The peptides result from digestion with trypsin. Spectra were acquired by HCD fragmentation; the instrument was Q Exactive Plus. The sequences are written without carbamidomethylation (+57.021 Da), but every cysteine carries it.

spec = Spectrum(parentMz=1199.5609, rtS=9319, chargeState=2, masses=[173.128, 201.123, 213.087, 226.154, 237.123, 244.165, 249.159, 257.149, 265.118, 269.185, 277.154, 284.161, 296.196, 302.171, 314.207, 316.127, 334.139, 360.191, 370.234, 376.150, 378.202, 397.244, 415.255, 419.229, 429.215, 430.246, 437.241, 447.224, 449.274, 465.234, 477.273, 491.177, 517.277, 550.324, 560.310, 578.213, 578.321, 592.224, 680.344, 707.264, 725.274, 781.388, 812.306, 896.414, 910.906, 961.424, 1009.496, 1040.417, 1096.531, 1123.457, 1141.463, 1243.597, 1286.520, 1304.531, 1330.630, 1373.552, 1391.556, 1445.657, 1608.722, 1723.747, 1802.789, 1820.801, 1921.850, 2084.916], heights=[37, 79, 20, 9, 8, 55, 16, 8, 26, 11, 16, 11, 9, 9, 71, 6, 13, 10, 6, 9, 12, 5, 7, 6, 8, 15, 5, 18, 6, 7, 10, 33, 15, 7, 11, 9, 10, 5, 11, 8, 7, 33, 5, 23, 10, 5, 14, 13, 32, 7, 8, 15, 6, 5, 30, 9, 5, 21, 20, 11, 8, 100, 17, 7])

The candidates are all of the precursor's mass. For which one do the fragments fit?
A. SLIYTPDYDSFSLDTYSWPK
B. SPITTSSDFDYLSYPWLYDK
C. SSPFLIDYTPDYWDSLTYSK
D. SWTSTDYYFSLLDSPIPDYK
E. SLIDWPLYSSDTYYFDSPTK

Option: A; peptide: SLIYTPDYDSFSLDTYSWPK.

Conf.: 0.99
Interpreted peaks:
173.13  a2
201.12  b2
213.09  int PD
226.15  y2-18
237.12  int YT-28
244.17  y2
249.16  int IY-28
265.12  int YT
277.15  int IY
296.20  b3-18
314.21  b3
360.19  int IYT-18
376.15  int PDY
378.20  int IYT
430.25  y3
449.27  a4
477.27  b4
491.18  int PDYD
517.28  y4
550.32  a5
560.31  b5-18
578.21  int PDYDS
578.32  b5
680.34  y5
725.27  int PDYDSF
781.39  y6
896.41  y7
910.91  y15^2+
961.42  y16^2+
1009.50  y8
1096.53  y9
1243.60  y10
1330.63  y11
1445.66  y12
1608.72  y13
1723.75  y14
1802.79  y15-18
1820.80  y15
1921.85  y16
2084.92  y17